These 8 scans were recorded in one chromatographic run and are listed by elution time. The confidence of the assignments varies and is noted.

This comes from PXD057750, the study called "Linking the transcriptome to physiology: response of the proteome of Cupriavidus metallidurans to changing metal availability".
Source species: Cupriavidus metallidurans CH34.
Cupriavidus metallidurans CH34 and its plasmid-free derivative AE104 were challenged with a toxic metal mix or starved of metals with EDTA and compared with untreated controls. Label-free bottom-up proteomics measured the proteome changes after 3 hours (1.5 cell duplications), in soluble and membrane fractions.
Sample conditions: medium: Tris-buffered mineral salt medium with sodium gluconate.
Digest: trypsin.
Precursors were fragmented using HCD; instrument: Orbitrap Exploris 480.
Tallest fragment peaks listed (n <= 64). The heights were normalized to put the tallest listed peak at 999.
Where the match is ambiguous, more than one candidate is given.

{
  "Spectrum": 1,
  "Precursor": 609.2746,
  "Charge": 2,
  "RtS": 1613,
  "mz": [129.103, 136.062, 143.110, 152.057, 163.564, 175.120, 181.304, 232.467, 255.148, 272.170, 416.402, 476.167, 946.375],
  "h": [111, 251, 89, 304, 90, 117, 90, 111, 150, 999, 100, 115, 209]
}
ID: (pyro)-QYSPEDKDPR
Probability: 0.60
Could also be: none of these (0.40)
Fragment assignments: 175.120 = y1+, 255.148 = y2-NH3+, 272.170 = y2+, 946.375 = b8+

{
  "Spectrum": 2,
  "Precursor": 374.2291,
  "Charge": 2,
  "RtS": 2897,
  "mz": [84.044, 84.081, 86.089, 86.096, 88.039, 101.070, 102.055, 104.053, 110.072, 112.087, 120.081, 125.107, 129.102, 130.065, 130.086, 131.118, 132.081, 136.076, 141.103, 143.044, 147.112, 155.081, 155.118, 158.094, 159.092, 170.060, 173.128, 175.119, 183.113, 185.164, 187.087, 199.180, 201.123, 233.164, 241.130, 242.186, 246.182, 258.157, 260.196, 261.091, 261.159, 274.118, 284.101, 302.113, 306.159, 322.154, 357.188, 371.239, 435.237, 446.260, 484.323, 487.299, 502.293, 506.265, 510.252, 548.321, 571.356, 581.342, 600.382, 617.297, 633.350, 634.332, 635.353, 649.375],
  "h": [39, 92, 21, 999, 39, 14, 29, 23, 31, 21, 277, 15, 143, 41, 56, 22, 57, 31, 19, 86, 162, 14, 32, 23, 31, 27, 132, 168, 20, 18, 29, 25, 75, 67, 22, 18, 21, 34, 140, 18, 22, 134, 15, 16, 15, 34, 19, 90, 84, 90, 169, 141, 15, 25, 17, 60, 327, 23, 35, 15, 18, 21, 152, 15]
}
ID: FIVGVGR
Probability: 0.70
Could also be: none of these (0.30)
Fragment assignments: 86.096 = immonium L/I, 112.087 = immonium R-NH3, 120.081 = immonium F, 158.094 = y1-NH3+, 175.119 = y1+, 233.164 = a2+, 261.159 = b2+, 487.299 = y5+, 600.382 = y6+

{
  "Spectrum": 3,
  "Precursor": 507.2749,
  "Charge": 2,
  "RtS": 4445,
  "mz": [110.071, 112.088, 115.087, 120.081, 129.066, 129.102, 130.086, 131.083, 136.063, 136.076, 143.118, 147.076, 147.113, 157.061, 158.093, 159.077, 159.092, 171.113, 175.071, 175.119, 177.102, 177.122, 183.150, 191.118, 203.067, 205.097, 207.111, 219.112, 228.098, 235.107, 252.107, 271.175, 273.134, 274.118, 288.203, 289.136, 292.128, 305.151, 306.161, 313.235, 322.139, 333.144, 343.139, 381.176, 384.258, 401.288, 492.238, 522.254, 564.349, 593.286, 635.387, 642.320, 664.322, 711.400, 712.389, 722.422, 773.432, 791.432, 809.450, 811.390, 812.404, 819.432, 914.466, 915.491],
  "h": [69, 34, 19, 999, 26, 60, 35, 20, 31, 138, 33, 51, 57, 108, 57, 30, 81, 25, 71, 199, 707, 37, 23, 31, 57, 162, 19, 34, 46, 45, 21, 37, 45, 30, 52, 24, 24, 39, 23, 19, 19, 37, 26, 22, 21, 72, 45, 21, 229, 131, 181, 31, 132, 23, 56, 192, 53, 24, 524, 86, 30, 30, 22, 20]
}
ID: GFSSAYLLR
Probability: 0.99
Elemental formula: C47H72N12O13 | Monoisotopic mass: 1012.5342 Da | Error: +1.1 ppm | Bond coverage: 7 of 8 | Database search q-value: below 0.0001 | Order not fixed by the main ion series: G1-F2
Fragment assignments: 112.088 = immonium R-NH3, 120.081 = immonium F, 131.083 = SA-CO internal, 136.076 = immonium Y, 147.076 = SS-CO internal, 157.061 = SS-H2O internal, 158.093 = y1-NH3+, 159.077 = SA internal, 175.071 = SS internal, 175.119 = y1+, 177.102 = a2+, 205.097 = b2+, 207.111 = FS-CO internal, 235.107 = FS internal, 271.175 = y2-NH3+, 274.118 = b3-H2O+, 288.203 = y2+, 292.128 = b3+, 322.139 = FSS internal, 384.258 = y3-NH3+, 401.288 = y3+, 564.349 = y4+, 635.387 = y5+, 722.422 = y6+, 791.432 = y7-H2O+, 809.450 = y7+
Likely co-fragmented peptide: SDFATWMR, charge 2, m/z 507.23; its peaks: 203.067 = b2+, 306.161 = y2+, 492.238 = y3+, 593.286 = y4+, 664.322 = y5+, 811.390 = y6+

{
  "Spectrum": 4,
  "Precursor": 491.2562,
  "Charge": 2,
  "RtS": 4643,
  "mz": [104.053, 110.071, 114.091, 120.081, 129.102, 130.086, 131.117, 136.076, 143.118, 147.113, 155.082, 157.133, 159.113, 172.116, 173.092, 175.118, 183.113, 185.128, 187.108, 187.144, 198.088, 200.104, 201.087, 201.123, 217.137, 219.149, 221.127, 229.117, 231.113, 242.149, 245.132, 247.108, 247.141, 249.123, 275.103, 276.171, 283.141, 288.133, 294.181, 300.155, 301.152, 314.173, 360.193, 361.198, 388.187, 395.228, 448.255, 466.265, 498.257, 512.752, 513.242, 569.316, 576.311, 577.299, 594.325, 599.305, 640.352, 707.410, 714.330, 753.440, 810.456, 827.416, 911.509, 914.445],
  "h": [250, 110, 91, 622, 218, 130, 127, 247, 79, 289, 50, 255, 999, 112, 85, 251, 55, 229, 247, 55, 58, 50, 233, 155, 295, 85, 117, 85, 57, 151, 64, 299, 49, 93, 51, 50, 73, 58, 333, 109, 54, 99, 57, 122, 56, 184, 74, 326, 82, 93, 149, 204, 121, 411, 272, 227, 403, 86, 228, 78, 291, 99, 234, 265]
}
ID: (pyro)-QYIQATFK
Probability: 0.99
Elemental formula: C47H68N10O13 | Monoisotopic mass: 980.4967 Da | Error: +1.1 ppm | Bond coverage: 6 of 7 | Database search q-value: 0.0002 | Order not fixed by the main ion series: Q1-Y2
Fragment assignments: 120.081 = immonium F, 129.102 = y1-H2O+, 130.086 = y1-NH3+, 136.076 = immonium Y, 147.113 = y1+, 247.108 = a2+, 275.103 = b2+, 276.171 = y2-H2O+, 283.141 = QAT-H2O internal, 294.181 = y2+, 301.152 = QAT internal, 360.193 = a3+, 388.187 = b3+, 395.228 = y3+, 448.255 = y4-H2O+, 466.265 = y4+, 576.311 = y5-H2O+, 577.299 = y5-NH3+, 594.325 = y5+, 707.410 = y6+
Likely co-fragmented peptide: IAEVFTGIAGSHIR, charge 3, m/z 490.94; its peaks: 175.118 = y1+, 185.128 = b2+, 314.173 = b3+, 569.316 = y5+, 640.352 = y6+, 753.440 = y7+, 810.456 = y8+, 911.509 = y9+

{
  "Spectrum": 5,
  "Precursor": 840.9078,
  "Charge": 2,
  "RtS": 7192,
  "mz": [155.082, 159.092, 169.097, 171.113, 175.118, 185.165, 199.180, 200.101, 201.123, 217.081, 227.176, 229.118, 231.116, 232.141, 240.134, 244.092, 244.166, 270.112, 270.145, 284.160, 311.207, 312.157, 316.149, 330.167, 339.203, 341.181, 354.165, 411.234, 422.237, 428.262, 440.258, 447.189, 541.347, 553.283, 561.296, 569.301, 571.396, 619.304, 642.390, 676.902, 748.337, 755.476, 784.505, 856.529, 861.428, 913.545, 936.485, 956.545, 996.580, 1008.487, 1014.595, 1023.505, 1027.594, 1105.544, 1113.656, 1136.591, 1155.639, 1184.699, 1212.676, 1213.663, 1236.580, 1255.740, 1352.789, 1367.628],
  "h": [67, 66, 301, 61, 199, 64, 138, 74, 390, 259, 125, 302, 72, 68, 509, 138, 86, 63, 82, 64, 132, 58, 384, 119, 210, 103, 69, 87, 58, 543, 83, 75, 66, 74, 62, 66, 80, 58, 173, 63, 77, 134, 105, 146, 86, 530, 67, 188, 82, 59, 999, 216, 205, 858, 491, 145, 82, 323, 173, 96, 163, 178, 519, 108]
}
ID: ATDQELSDFLASVER
Probability: 0.90
Elemental formula: C71H113N19O28 | Monoisotopic mass: 1679.8002 Da | Error: +0.5 ppm | Bond coverage: 6 of 14 | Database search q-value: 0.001 | Order not fixed by the main ion series: A1-E5, F9-L10, A11-E14
Fragment assignments: 155.082 = b2-H2O+, 175.118 = y1+, 270.112 = b3-H2O+, 411.234 = y7++, 561.296 = y5+, 936.485 = y8+, 1023.505 = y9+, 1136.591 = y10+
Likely co-fragmented peptide: DLTPAAVTGTLTIPVGR, charge 2, m/z 841.48; its peaks: 229.118 = b2+, 232.141 = y2+, 330.167 = b3+, 428.262 = y4+, 541.347 = y5+, 642.390 = y6+, 755.476 = y7+, 913.545 = y9+, 1014.595 = y10+, 1113.656 = y11+, 1184.699 = y12+, 1255.740 = y13+, 1352.789 = y14+

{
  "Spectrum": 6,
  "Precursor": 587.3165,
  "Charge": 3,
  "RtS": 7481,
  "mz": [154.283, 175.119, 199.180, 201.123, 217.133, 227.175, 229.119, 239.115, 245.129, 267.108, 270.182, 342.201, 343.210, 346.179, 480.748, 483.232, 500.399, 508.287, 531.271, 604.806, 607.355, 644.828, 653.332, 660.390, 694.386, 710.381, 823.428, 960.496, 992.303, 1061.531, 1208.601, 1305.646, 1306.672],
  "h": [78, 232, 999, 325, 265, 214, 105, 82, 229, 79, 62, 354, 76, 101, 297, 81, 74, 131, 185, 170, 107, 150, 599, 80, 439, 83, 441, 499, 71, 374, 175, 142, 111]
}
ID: LLDLPFTHESVSVFR
Probability: 0.99
Elemental formula: C82H126N20O23 | Monoisotopic mass: 1758.9305 Da | Error: -1.6 ppm | Bond coverage: 11 of 14 | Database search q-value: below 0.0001 | Order not fixed by the main ion series: S12-F14
Fragment assignments: 175.119 = y1+, 199.180 = a2+, 201.123 = LD-CO internal, 217.133 = PF-CO internal, 227.175 = b2+, 229.119 = LD internal, 239.115 = TH internal, 245.129 = PF internal, 267.108 = HE internal, 342.201 = b3+, 480.748 = y8++, 483.232 = PFTH internal, 508.287 = y4+, 531.271 = y9++, 604.806 = y10++, 607.355 = y5+, 653.332 = y11++, 694.386 = y6+, 823.428 = y7+, 960.496 = y8+, 1061.531 = y9+, 1208.601 = y10+, 1305.646 = y11+

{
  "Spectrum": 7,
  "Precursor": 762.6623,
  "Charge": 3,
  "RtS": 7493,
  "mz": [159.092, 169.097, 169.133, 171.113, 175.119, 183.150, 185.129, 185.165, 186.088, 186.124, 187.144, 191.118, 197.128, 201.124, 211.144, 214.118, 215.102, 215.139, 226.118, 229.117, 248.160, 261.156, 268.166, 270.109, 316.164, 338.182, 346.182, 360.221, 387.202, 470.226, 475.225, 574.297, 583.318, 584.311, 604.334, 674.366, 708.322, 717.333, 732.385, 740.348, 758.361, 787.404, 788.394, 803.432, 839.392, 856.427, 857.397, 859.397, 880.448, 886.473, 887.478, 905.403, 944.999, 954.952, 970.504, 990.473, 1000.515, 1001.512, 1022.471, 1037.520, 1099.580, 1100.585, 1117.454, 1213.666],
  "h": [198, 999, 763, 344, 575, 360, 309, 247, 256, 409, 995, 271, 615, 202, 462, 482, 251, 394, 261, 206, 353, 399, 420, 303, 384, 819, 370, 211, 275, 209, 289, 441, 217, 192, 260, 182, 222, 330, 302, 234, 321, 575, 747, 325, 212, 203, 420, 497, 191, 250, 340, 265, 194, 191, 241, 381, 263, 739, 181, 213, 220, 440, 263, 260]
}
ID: HNPEFTMMEFYAAYTDYR
Probability: 0.90
Elemental formula: C104H140N24O31S2 | Monoisotopic mass: 2284.9558 Da | Error: +4.1 ppm | Bond coverage: 6 of 17 | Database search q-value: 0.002 | Order not fixed by the main ion series: H1-E9, Y14-D16
Fragment assignments: 175.119 = y1+, 338.182 = y2+, 708.322 = b6-H2O+, 717.333 = y5+, 859.397 = y7+, 1022.471 = y8+, 1117.454 = b9+

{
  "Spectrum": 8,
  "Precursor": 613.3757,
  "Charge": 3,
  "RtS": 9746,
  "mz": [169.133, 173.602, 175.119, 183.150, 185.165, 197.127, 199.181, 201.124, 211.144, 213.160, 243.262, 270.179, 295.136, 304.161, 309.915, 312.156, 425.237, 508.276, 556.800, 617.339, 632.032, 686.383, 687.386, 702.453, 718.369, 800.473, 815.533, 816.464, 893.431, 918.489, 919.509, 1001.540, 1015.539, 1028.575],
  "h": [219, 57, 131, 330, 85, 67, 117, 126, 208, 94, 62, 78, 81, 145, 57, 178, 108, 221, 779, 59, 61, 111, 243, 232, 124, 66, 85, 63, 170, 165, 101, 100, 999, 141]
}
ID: VLGVPSQSAALLSTLLLR
Probability: 0.90
Elemental formula: C83H148N22O24 | Monoisotopic mass: 1837.1037 Da | Error: +0.9 ppm | Bond coverage: 5 of 17 | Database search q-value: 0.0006 | Order not fixed by the main ion series: V1-L2, V4-L11, S13-L17
Fragment assignments: 175.119 = y1+, 185.165 = a2+, 213.160 = b2+, 270.179 = b3+, 702.453 = y6+, 815.533 = y7+